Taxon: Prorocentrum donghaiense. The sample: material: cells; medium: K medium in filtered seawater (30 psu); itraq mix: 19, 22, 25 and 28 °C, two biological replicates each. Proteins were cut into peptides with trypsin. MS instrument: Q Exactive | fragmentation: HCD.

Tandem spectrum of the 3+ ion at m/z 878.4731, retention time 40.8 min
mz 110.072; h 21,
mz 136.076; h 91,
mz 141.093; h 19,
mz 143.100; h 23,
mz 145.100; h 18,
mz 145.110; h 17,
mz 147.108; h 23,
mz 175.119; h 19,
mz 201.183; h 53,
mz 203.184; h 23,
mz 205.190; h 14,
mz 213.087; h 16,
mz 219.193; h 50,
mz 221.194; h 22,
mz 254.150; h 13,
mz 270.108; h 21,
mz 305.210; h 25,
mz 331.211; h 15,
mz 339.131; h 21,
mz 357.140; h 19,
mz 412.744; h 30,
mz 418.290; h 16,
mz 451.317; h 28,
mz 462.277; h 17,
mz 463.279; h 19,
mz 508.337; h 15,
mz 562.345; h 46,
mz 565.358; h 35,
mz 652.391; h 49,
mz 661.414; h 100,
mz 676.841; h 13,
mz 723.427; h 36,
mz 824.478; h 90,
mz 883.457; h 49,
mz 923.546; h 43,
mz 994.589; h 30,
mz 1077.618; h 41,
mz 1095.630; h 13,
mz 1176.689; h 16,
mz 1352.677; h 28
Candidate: [iTRAQ8plex]-TGVVYVATVSPDGSLC[Carbamidomethyl]ASGGK[iTRAQ8plex] [0.99]
Monoisotopic mass: 2632.3992 Da
Precursor error: -0.6 ppm
Explained intensity: 67%
Bonds covered: 14 of 20
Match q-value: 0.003
Ions assigned: 451.32 [y1], 508.34 [y2], 565.36 [y3], 652.39 [y4], 723.43 [y5], 883.46 [y6], 1352.68 [y11], 676.84 [y11²⁺], 463.28 [b2], 562.35 [b3], 661.41 [b4], 824.48 [b5], 923.55 [b6], 994.59 [b7], 1095.63 [b8], 1077.62 [b8-H2O], 1176.69 [b9-H2O], 213.09 [internal PD], 270.11 [internal PDG], 357.14 [internal SPDG], 136.08 [Y immonium], 305.21 [whole tag]